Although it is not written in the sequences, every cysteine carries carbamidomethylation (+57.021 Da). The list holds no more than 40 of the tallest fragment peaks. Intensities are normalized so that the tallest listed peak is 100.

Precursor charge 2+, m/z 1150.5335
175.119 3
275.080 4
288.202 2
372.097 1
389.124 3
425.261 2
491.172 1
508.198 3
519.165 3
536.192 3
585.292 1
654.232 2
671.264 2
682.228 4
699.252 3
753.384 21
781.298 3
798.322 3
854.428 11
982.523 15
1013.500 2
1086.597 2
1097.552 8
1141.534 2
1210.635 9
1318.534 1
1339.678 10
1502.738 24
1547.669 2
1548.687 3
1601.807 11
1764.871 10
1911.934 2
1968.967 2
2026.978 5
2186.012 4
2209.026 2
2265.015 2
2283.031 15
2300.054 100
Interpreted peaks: 175.119 is y1 | 288.202 is y2 | 425.261 is y3 | 585.292 is y4 | 753.384 is y6 | 854.428 is y7 | 982.523 is y8 | 1097.552 is y9 | 1210.635 is y10 | 1339.678 is y11 | 1502.738 is y12 | 1601.807 is y13 | 1764.871 is y14 | 1911.934 is y15 | 1968.967 is y16 | 1013.500 is y17^2+ | 2186.012 is y18 | 275.080 is b2 | 389.124 is b4 | 536.192 is b5 | 699.252 is b6 | 798.322 is b7 | 1318.534 is b11 | 1547.669 is b13 | 372.097 is b4-NH3 | 519.165 is b5-NH3 | 682.228 is b6-NH3 | 781.298 is b7-NH3 | 508.198 is a5 | 671.264 is a6 | 1141.534 is precursor-H2O^2+ | 2300.054 is precursor
Best candidate: NCGGFYVYELDKTPACHLR
ID confidence: very high, 99%
Modifications: only the fixed ones; Formula: C101H150N28O30S2; Mass error: +0.5 ppm; Taxon: Nematostella vectensis; Neutral mass: 2299.052 Da; Residues whose order the peaks leave open: P14-A15

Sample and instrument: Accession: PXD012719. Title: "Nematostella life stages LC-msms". Organism of origin: Nematostella vectensis. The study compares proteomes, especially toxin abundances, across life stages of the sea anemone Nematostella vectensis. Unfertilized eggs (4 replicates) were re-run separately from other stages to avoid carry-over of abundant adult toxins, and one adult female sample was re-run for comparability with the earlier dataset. Enzyme: trypsin. MS instrument: Q Exactive. Multiply charged fragments may be listed at their singly charged m/z, since the data were charge-deconvoluted.